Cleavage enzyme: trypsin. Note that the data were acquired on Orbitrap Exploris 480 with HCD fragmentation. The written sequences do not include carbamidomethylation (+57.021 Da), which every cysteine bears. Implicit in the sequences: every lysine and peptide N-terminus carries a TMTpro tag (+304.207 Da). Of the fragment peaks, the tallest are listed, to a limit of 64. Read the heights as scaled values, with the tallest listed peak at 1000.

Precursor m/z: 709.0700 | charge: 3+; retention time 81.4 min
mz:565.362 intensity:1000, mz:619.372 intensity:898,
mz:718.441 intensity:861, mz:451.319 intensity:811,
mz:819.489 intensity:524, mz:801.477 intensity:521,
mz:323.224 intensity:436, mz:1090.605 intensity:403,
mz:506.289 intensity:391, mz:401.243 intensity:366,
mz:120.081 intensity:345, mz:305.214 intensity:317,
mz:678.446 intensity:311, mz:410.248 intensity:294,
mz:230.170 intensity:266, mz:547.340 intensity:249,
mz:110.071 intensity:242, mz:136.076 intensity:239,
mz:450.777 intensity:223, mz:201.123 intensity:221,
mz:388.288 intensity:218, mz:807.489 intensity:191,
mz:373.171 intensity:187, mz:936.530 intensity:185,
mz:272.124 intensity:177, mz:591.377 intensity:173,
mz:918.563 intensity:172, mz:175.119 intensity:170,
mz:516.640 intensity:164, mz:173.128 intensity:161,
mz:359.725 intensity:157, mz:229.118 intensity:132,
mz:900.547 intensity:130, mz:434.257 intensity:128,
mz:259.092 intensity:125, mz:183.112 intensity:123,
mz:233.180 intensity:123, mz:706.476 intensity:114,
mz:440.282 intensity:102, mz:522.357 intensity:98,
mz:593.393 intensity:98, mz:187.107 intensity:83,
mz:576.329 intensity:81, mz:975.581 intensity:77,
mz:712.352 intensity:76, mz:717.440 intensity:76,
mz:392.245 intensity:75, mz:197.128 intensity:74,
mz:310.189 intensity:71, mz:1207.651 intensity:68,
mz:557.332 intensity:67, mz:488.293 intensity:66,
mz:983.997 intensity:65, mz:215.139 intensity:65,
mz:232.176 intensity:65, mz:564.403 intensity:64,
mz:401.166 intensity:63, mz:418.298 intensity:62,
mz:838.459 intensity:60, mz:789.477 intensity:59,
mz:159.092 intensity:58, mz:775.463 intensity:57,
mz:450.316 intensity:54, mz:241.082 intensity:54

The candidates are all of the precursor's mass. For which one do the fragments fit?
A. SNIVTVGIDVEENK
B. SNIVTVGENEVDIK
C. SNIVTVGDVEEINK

Answer: C (SNIVTVGDVEEINK).

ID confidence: 0.99
Ion assignments: VT-CO internal 173.128, VT-H2O internal 183.112, VT internal 201.123, VE internal 229.118, EE-H2O internal 241.082, EE internal 259.092, VGD internal 272.124, cleaved tag 305.214, TVGD internal 373.171, b1 392.245, GDVE internal 401.166, y1 451.319, b2 506.289, y2 565.362, a3 591.377, b3 619.372, y3 678.446, b4 718.441, y4-H2O 789.477, b5-H2O 801.477, y4 807.489, b5 819.489, b6-H2O 900.547, b6 918.563, y5 936.530, b7 975.581, b8 1090.605, y8 1207.651